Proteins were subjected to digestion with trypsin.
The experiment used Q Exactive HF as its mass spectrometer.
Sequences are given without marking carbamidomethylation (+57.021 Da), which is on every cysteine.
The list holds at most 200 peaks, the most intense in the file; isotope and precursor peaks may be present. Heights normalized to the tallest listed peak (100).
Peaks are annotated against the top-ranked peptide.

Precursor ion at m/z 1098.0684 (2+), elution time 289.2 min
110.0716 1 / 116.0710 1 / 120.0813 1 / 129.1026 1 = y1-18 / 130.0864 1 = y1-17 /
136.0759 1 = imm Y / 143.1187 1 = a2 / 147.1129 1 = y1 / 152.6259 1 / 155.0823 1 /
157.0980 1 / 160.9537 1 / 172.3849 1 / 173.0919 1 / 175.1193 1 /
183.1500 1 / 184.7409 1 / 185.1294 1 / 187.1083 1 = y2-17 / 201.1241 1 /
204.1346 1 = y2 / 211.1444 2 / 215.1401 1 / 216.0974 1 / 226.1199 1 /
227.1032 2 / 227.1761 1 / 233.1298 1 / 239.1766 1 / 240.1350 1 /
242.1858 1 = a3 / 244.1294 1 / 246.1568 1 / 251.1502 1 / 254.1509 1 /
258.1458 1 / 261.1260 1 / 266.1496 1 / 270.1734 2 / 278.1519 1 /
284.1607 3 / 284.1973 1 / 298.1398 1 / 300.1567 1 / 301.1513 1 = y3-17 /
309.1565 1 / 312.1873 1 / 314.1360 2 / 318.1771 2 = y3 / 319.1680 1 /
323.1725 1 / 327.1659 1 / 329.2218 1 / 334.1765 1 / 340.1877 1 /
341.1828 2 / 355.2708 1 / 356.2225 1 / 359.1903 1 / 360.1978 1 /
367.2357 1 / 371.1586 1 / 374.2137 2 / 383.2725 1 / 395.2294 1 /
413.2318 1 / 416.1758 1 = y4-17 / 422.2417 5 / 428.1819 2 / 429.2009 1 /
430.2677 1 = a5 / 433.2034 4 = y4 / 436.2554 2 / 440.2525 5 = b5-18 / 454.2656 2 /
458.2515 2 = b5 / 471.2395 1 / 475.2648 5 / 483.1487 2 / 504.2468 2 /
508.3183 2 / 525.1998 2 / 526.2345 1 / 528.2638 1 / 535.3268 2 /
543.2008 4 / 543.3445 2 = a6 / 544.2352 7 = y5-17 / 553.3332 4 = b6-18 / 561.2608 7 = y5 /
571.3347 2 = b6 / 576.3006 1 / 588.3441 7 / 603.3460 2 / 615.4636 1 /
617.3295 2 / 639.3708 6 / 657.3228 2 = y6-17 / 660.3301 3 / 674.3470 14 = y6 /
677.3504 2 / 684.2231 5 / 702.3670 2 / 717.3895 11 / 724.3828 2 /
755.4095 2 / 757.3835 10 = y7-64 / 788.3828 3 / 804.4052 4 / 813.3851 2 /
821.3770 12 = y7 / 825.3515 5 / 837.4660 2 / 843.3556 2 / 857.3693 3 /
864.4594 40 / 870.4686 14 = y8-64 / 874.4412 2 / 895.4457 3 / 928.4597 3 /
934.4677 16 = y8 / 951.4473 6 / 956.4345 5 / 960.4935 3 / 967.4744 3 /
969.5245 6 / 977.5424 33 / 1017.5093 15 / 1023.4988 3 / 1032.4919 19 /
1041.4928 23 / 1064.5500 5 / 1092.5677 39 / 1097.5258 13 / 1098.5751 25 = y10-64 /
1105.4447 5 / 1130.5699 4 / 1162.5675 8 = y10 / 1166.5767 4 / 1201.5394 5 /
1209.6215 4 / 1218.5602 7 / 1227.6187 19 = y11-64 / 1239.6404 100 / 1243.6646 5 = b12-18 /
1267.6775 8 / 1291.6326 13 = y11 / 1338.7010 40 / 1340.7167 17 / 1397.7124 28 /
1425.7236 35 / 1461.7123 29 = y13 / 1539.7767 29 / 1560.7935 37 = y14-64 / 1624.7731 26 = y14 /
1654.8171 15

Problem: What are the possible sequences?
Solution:
  LGVSTIYGIEEVLM[Oxidation]IQDNGK (confident)
Probable co-eluting peptide: IPESGGDNSVFDIFELTGAAR (2+), giving y1 175.1193 | b2 211.1444 | y2 246.1568 | b3 340.1877 | y4 374.2137 | y6 588.3441 | y7 717.3895 | y8 864.4594 | b10 956.4345 | y9 977.5424 | y10 1092.5677 | y11 1239.6404 | y12 1338.7010 | y13 1425.7236 | y14 1539.7767